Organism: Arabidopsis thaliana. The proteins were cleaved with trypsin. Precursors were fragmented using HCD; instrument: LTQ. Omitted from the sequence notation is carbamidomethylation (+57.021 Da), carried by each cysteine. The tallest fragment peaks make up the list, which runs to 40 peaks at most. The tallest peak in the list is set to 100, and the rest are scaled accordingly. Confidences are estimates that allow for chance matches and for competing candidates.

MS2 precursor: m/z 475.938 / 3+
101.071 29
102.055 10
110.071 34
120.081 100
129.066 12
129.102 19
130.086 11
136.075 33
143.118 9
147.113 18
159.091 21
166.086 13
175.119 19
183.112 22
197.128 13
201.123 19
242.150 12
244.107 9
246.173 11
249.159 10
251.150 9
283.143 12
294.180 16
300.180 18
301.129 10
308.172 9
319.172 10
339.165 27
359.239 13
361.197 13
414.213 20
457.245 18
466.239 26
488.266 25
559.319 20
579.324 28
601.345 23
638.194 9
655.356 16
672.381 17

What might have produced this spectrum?
LYHLQVALGHFK (99%)

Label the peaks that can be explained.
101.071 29 Q immonium
102.055 10 ?
110.071 34 H immonium
120.081 100 F immonium
129.066 12 ?
129.102 19 y1-H2O
130.086 11 y1-NH3
136.075 33 Y immonium
143.118 9 ?
147.113 18 y1
159.091 21 ?
166.086 13 ?
175.119 19 ?
183.112 22 ?
197.128 13 ?
201.123 19 ?
242.150 12 internal-LQ
244.107 9 ?
246.173 11 ?
249.159 10 a2
251.150 9 internal-HL
283.143 12 ?
294.180 16 y2
300.180 18 ?
301.129 10 internal-YH
308.172 9 internal-LGH
319.172 10 b5-H2O++
339.165 27 ?
359.239 13 ?
361.197 13 ?
414.213 20 b3
457.245 18 ?
466.239 26 ?
488.266 25 y4
559.319 20 ?
579.324 28 ?
601.345 23 y5
638.194 9 ?
655.356 16 b5
672.381 17 y6

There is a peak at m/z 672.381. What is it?
The peak at m/z 672.381 comes from y6, that is, the last 6 residues (ALGHFK), charge 1+.